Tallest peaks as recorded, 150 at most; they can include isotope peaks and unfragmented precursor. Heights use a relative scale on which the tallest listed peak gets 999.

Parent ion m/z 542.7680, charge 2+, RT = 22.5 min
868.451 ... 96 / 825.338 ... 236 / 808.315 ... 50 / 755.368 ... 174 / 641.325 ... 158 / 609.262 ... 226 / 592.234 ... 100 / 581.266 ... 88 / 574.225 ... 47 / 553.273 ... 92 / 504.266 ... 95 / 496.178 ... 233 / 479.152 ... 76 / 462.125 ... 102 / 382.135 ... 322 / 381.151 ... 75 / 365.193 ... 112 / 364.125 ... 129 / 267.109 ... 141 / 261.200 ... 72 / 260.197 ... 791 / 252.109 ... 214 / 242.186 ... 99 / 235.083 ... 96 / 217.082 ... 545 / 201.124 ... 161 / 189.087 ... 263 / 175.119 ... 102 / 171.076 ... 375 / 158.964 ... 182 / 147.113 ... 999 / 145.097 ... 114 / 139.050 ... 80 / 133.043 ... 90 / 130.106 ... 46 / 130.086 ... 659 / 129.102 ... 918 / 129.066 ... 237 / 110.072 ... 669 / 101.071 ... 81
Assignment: TDLNHEN[Deamidated]LK [firm, 99%]
Elemental formula: C45H73N13O18; Calculated mass: 1083.5197 Da; Mass error: +1.7 ppm; Measured neutral mass: 1083.521 Da
Assignments:
110.072 Imm-H
129.102 y1-H2O
130.086 y1-NH3
130.106 y1-H2O iso1
147.113 y1
189.087 a2
217.082 b2
242.186 y2-H2O
252.109 int. NH
260.197 y2
261.200 y2 iso1
267.109 int. HE
364.125 int. HEN[Deamidated]-H2O
365.193 int. LNH
381.151 int. NHE
382.135 int. HEN[Deamidated]
496.178 int. NHEN[Deamidated]
504.266 y4
553.273 a5
581.266 b5
641.325 y5
755.368 y6
808.315 b7-NH3
825.338 b7
868.451 y7

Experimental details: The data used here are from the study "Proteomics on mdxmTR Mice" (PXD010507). The biological source of the sample is Mus musculus. The sample: strain: mdxmTR; material: skeletal muscle. The protein sample was treated with trypsin for digestion. MS instrument: Q Exactive.